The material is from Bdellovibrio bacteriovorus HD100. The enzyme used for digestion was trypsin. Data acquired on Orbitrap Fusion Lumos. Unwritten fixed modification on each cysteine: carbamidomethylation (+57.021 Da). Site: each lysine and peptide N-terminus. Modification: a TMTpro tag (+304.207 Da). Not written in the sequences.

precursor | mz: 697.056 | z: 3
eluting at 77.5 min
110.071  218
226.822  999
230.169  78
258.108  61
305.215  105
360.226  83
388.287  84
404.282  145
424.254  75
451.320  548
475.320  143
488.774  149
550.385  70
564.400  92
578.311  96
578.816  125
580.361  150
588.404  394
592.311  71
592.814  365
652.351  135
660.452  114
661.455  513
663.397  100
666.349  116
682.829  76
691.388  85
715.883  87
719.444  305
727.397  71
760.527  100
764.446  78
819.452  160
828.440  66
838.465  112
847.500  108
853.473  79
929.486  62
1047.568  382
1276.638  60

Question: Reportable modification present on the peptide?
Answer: Reportable modification: yes; oxidation on M11.

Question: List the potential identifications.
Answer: VAIMQEALTTM[Oxidation]EK
ID confidence: high
Not ruled out: none in contention

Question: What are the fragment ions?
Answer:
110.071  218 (?)
226.822  999 (?)
230.169  78 (?)
258.108  61 (?)
305.215  105 (whole tag)
360.226  83 (?)
388.287  84 (?)
404.282  145 (b1+)
424.254  75 (?)
451.320  548 (y1+)
475.320  143 (b2+)
488.774  149 (?)
550.385  70 (?)
564.400  92 (?)
578.311  96 (?)
578.816  125 (?)
580.361  150 (y2+)
588.404  394 (b3+)
592.311  71 (?)
592.814  365 (?)
652.351  135 (?)
660.452  114 (?)
661.455  513 (?)
663.397  100 (y3-CH4SO+)
666.349  116 (?)
682.829  76 (?)
691.388  85 (?)
715.883  87 (?)
719.444  305 (b4+)
727.397  71 (y3+)
760.527  100 (?)
764.446  78 (y4-CH4SO+)
819.452  160 (?)
828.440  66 (y4+)
838.465  112 (?)
847.500  108 (b5+)
853.473  79 (?)
929.486  62 (y5+)
1047.568  382 (?)
1276.638  60 (?)
Probably mixed in: ASDIQIDHFVPLK, 3+, precursor 697.74. Ions: y2+ at 564.400 | b3+ at 578.311 | y3+ at 661.455 | b4+ at 691.388 | y4+ at 760.527 | b5+ at 819.452 | b7+ at 1047.568